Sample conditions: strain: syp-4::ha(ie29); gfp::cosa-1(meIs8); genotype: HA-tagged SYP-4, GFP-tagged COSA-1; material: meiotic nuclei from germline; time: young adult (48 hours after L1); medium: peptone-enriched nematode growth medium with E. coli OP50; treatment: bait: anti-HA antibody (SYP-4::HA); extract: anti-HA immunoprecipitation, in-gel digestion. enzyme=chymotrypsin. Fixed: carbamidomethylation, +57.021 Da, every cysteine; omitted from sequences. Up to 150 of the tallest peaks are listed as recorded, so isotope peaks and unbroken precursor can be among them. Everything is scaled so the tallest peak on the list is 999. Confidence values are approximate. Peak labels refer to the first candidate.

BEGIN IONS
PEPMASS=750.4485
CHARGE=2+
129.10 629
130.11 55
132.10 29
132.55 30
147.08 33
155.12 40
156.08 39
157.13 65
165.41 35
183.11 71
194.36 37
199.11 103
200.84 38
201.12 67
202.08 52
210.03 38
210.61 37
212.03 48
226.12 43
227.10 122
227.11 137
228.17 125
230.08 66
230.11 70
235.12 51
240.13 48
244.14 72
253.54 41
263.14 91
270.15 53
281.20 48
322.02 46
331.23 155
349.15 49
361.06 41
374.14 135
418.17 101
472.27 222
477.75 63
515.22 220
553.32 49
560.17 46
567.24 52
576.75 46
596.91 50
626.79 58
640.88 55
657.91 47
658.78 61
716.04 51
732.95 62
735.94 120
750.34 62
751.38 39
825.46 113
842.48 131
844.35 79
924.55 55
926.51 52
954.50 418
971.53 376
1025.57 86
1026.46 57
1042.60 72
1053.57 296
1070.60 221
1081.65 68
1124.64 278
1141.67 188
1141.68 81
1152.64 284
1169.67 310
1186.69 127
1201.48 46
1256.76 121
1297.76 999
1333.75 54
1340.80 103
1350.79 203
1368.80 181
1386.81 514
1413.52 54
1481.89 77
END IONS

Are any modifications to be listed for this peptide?
The answer is no.

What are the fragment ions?
132.10  y1
331.23  y3
1256.76  y11
244.14  b2
842.48  b7
971.53  b8
1070.60  b9
1169.67  b10
1297.76  b11
1368.80  b12
227.11  b2-NH3
825.46  b7-NH3
954.50  b8-NH3
477.75  b8-NH3 2+
1053.57  b9-NH3
1152.64  b10-NH3
1350.79  b12-H2O
1042.60  a9
1141.67  a10
1340.80  a12
228.17  internal VK

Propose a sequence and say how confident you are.
SRIIRSEEVVKAI
Assignment confidence: 0.99

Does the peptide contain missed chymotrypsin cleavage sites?
None were missed.

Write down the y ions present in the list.
y1, y3 and y11.

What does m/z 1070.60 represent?
The peak at m/z 1070.60 belongs to b9, i.e. the first 9 residues (SRIIRSEEV), charge 1+.

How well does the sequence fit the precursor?
By calculation the m/z is 750.4488, which means an error of -0.5 ppm.